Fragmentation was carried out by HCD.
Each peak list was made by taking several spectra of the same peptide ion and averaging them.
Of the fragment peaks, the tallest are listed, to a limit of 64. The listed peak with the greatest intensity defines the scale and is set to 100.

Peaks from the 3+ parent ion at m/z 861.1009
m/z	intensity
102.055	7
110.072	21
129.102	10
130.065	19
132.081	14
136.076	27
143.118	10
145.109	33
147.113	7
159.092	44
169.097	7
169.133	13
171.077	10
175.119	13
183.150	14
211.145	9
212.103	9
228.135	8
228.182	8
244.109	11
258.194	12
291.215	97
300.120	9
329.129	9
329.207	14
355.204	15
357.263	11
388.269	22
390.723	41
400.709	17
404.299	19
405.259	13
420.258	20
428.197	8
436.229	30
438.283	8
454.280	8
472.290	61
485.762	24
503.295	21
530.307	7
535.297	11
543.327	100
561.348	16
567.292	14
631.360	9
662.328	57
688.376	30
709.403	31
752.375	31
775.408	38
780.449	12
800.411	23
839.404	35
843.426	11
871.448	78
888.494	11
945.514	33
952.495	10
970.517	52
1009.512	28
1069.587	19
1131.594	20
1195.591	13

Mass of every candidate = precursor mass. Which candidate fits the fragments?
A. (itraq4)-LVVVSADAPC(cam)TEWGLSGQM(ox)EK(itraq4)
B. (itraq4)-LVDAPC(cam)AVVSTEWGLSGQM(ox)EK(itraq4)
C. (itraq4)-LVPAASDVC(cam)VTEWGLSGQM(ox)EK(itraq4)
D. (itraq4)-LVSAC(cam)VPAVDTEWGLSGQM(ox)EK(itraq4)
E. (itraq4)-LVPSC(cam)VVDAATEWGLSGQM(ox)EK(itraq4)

Option B.

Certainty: 99%
Fragment assignments:
543.327: b4
291.215: y1
871.448: b7
472.290: b3
970.517: b8
159.092: imm(W)
775.408: y6-CH4SO
839.404: y6
145.109: intact tag
945.514: y8-CH4SO
752.375: y5
688.376: y5-CH4SO
1009.512: y8
800.411: b6
503.295: y3-CH4SO
1131.594: y9-CH4SO
420.258: y2
1069.587: b9
567.292: y3
1195.591: y9
258.194: b1
888.494: y7-CH4SO
244.109: int(WG)
357.263: b2
952.495: y7
329.129: int(APC(cam))
631.360: y4-CH4SO
428.197: int(PC(cam)AV)
454.280: b3-H2O
102.055: imm(E)
169.097: int(AP)